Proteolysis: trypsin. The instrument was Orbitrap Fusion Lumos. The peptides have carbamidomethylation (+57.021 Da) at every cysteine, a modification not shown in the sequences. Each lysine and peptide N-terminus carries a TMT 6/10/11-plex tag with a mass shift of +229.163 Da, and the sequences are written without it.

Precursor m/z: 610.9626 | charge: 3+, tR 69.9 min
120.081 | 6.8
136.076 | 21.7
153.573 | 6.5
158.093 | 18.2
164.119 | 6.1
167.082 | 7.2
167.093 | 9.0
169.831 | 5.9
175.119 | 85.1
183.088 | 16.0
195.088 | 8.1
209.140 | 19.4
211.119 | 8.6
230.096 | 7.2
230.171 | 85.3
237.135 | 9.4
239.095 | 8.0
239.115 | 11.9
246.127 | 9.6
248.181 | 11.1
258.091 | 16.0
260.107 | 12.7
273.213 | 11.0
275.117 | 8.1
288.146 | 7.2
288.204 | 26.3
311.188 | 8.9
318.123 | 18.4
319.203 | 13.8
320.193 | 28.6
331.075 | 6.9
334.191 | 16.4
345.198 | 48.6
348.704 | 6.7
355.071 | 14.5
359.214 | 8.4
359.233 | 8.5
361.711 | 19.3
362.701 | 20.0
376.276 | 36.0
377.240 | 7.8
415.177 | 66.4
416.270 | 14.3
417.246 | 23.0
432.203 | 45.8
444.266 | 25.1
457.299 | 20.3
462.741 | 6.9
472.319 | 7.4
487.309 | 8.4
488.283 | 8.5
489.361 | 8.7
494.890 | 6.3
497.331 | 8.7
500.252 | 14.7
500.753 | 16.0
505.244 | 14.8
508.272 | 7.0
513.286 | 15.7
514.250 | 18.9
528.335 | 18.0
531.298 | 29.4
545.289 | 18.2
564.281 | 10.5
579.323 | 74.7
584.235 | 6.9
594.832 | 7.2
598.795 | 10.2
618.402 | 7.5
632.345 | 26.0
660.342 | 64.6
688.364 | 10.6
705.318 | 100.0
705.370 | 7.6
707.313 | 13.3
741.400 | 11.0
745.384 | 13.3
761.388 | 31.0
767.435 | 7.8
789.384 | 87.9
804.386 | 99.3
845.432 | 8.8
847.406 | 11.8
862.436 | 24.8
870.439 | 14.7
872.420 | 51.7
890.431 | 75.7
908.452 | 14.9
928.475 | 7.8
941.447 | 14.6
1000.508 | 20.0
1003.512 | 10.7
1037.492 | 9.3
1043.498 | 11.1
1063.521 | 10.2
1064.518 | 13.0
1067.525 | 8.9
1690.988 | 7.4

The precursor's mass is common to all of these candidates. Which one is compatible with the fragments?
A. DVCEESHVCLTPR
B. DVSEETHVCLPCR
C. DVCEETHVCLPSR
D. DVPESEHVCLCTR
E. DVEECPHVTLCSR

B, peptide DVSEETHVCLPCR. In terms of matched b and y ions, the counts are 3 for A, 13 for B, 3 for C, 3 for D and 3 for E.

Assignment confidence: very high, 99%
Marked peaks: 158.093 is y1-NH3 | 175.119 is y1 | 209.140 is internal-HV-CO | 211.119 is internal-TH-CO | 230.096 is internal-PC-CO | 230.171 is tag ion | 237.135 is internal-HV | 239.115 is internal-TH | 258.091 is internal-PC | 260.107 is internal-VC | 318.123 is y2-NH3 | 345.198 is b1 | 415.177 is y3-NH3 | 416.270 is a2 | 432.203 is y3 | 444.266 is b2 | 505.244 is b7-H2O^2 | 513.286 is b3-H2O | 514.250 is b7^2 | 531.298 is b3 | 545.289 is y4 | 632.345 is a4 | 660.342 is b4 | 705.318 is y5 | 761.388 is a5 | 789.384 is b5 | 804.386 is y6 | 862.436 is a6 | 872.420 is b6-H2O | 890.431 is b6 | 941.447 is y7